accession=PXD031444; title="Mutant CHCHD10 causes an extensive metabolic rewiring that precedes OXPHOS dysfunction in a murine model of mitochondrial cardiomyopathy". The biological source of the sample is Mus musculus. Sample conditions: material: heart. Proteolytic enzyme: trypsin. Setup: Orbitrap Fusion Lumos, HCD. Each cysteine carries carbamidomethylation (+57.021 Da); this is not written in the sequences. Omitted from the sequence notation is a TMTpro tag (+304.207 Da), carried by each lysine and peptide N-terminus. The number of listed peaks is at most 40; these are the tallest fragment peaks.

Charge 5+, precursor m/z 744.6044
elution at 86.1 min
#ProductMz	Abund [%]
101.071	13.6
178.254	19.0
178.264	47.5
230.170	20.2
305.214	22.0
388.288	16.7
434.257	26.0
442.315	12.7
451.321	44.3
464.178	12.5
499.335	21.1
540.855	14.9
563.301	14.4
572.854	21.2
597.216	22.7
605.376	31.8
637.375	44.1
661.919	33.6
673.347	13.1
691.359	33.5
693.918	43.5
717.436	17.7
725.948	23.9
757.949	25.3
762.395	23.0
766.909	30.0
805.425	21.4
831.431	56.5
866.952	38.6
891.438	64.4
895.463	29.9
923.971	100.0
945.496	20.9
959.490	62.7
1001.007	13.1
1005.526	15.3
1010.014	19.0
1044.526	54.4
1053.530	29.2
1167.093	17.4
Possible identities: {"ELEEISERLEEAGGATSVQIEM[Oxidation]NKK": "98%"}
Modified residues: oxidation on M22
Molecular formula: C140[13C]21H271N35[15N]6O55S
Calculated mass: 3717.9917 Da
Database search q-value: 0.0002
Neutral mass: 3717.986 Da
Order not fixed by the main ion series: L2-E4, I5-E10
Annotated peaks: 451.321 y1 | 442.315 y2^2+ | 499.335 y3^2+ | 572.854 y4^2+ | 637.375 y5^2+ | 693.918 y6^2+ | 757.949 y7^2+ | 434.257 b1 | 805.425 b4 | 766.909 b10^2+ | 831.431 b11^2+ | 866.952 b12^2+ | 895.463 b13^2+ | 923.971 b14^2+ | 959.490 b15^2+ | 1010.014 b16^2+ | 1053.530 b17^2+ | 1167.093 b19^2+ | 540.855 y4-CH4SO^2+ | 605.376 y5-CH4SO^2+ | 661.919 y6-CH4SO^2+ | 725.948 y7-CH4SO^2+ | 1001.007 b16-H2O^2+ | 1044.526 b17-H2O^2+ | 101.071 imm(Q) | 305.214 tag ion